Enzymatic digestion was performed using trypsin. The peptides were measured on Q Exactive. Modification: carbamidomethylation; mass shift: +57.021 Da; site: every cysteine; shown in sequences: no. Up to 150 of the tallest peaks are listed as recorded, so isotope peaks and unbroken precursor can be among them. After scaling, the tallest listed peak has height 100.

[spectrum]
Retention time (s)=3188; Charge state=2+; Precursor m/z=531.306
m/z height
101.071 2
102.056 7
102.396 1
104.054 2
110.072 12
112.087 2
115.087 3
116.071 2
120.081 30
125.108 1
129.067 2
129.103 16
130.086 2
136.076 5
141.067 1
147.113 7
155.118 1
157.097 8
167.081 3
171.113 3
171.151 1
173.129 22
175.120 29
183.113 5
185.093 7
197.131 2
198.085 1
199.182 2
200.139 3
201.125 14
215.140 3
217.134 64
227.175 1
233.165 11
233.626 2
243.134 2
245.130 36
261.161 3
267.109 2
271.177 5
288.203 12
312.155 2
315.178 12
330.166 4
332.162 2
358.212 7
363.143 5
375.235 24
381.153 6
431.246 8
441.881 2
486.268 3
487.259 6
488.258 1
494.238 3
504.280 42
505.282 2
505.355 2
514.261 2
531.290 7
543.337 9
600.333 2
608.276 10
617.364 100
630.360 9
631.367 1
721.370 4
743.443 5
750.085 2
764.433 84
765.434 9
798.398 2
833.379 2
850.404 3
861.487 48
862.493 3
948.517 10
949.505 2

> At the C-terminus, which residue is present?
Arginine, written R.

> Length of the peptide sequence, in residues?
Number of residues: 9.

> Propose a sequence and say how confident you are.
ISPFIESLR
Probability: 99%
Other contenders: nothing close

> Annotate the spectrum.
102.06 -> imm E; 112.09 -> imm R-NH3; 120.08 -> imm F; 157.10 -> SP-CO internal; 167.08 -> SP-H2O internal; 173.13 -> a2+; 175.12 -> y1+; 183.11 -> b2-H2O+; 185.09 -> SP internal; 201.13 -> b2+; 215.14 -> IE-CO internal; 217.13 -> PF-CO internal; 233.17 -> FI-CO internal; 243.13 -> IE internal; 245.13 -> PF internal; 261.16 -> FI internal; 271.18 -> y2-NH3+; 288.20 -> y2+; 312.16 -> IES-H2O internal; 330.17 -> IES internal; 332.16 -> SPF internal; 358.21 -> y3-NH3+; 375.24 -> y3+; 431.25 -> y7++; 486.27 -> y4-H2O+; 487.26 -> PFIE internal; 488.26 -> PFIE internal isotope; 504.28 -> y4+; 505.28 -> y4+ isotope; 600.33 -> y5-NH3+; 617.36 -> y5+; 764.43 -> y6+; 765.43 -> y6+ isotope; 861.49 -> y7+; 862.49 -> y7+ isotope; 948.52 -> y8+
Apparently also in the isolation window: HENINLEIVNELR (3+, m/z 531.62): 267.11 -> b2+; 381.15 -> b3+; 494.24 -> b4+; 531.29 -> y4+; 608.28 -> b5+; 630.36 -> y5+; 721.37 -> b6+; 743.44 -> y6+; 850.40 -> b7+